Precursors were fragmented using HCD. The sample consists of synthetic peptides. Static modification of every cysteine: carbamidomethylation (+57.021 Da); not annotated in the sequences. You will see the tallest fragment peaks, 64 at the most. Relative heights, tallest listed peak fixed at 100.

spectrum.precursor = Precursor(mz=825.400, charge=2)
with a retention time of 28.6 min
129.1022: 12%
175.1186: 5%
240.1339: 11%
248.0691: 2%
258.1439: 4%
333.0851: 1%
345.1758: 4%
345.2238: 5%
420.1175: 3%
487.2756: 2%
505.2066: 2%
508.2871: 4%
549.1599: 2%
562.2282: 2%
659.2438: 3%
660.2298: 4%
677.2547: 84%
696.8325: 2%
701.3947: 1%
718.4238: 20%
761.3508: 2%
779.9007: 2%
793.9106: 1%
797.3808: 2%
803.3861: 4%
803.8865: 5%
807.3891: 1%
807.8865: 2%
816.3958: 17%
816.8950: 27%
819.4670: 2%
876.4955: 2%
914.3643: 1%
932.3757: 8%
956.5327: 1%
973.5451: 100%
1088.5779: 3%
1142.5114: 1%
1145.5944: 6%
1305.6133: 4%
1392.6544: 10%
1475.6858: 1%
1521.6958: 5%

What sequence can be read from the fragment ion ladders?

Given a precursor m/z of 825.400 and a charge of 2+, the neutral mass equals 1648.785 Da.

y ions in order from the C-terminus, measured from water plus a proton (19.018):
y1 175.1186: +156.1008 = R
y3 345.2238: +170.1052 = a mass that would fit A + V, or G + L/I
y4 508.2871: +163.0633 = Y
y6 718.4238: +210.1367 = a mass that would fit L/I + P
y7 819.4670: +101.0432 = T
y8 876.4955: +57.0285 = G
y9 973.5451: +97.0496 = P
y10 1088.5779: +115.0328 = D
y11 1145.5944: +57.0165 = G
y12 1305.6133: +160.0189 = C(+57.02)
y13 1392.6544: +87.0411 = S
y14 1521.6958: +129.0414 = E
From the final y ion to the whole peptide (MH+): 128.10 = K

The b-ion series, read from the N-terminus, with a start of 1.007 (one proton):
b2 258.1439: +257.1366 = a mass that would fit E + K, or R + T
b3 345.1758: +87.0319 = S
b4 505.2066: +160.0308 = C(+57.02)
b5 562.2282: +57.0216 = G
b6 677.2547: +115.0265 = D
b? 932.3757: +255.1210 = a stretch of undetermined residues
b? 1142.5114: +210.1357 = a mass that would fit L/I + P
b? 1475.6858: +333.1744 = a stretch of undetermined residues
What is left from the last b ion to MH+ less water: 156.10 = R

Result: KESCGDPGT{210.1357}Y{170.1052}R, incomplete where a mass is shown.

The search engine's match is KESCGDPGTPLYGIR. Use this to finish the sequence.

The gap of 210.1357 is PL, calculated 210.137.
The gap of 170.1052 is GI, calculated 170.106.
Calculated mass 1648.788 Da; observed 1648.785 Da.

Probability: 0.99
Identified fragments: 973.5451 y9, 677.2547 b6, 816.8950 parent-H2O^2 iso1, 718.4238 y6, 816.3958 parent-H2O^2, 240.1339 b2-H2O, 1392.6544 y13, 932.3757 b9, 1145.5944 y11, 1521.6958 y14, 175.1186 y1, 345.2238 y3, 1305.6133 y12, 508.2871 y4, 345.1758 b3, 660.2298 b6-NH3, 258.1439 b2, 659.2438 b6-H2O, 420.1175 int. SCGD, 1088.5779 y10, 505.2066 b4, 819.4670 y7, 876.4955 y8, 761.3508 y14^2, 696.8325 y13^2, 562.2282 b5, 248.0691 int. SC, 487.2756 y9^2, 333.0851 int. CGD, 1142.5114 b11, 1475.6858 b14, 914.3643 b9-H2O, 701.3947 y6-NH3